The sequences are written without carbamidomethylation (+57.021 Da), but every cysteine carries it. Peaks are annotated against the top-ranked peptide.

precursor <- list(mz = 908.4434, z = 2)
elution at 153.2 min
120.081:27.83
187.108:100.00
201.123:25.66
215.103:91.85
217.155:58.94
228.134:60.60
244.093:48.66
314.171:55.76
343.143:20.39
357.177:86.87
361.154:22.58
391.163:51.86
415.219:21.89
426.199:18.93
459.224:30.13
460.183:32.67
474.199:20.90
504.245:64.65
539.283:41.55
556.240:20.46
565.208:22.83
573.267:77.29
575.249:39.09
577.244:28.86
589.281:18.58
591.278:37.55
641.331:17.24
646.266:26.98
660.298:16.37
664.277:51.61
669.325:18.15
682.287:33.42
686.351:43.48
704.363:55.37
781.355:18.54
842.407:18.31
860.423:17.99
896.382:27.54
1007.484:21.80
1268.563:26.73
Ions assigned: y2 217.155; b2 228.134; b3 357.177; b4 504.245; b5 591.278; b6 704.363; y3-H2O 314.171; b5-H2O 573.267; b6-H2O 686.351; b8-H2O 860.423; b9-H2O 1007.484; b11-H2O 1268.563; internal VD-CO 187.108; internal SI 201.123; internal VD 215.103; internal NE 244.093; internal CTV-H2O 343.143; internal CTV 361.154; internal NEF 391.163; internal TVVD 415.219; F immonium 120.081
Peptide: INEFSISSFCTVVDVV, 90%
Modifications: only the fixed ones
Calculated monoisotopic mass: 1814.8761 Da
Precursor mass error: -2.1 ppm
Cleavages seen: 6 of 15
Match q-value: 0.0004
Protein match: Fibromodulin (FMOD, Q06828)
Observed mass: 1814.872 Da

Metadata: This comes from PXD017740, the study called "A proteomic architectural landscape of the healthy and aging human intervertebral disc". Taxon: Homo sapiens. Spatial proteomics of human lumbar intervertebral discs from a young and an aged cadaver, sampling 11 locations (outer and inner annulus fibrosus, nucleus pulposus and transition zone) across three disc levels to build a reference proteome and describe age-related changes. Conditions of this sample: material: intervertebral disc; extract: 4M guanidine hydrochloride extract, tryptic peptides; fraction: high pH reversed-phase fraction 2. Protein digestion was performed with trypsin. How were the spectra acquired? On Orbitrap Fusion Lumos, using HCD.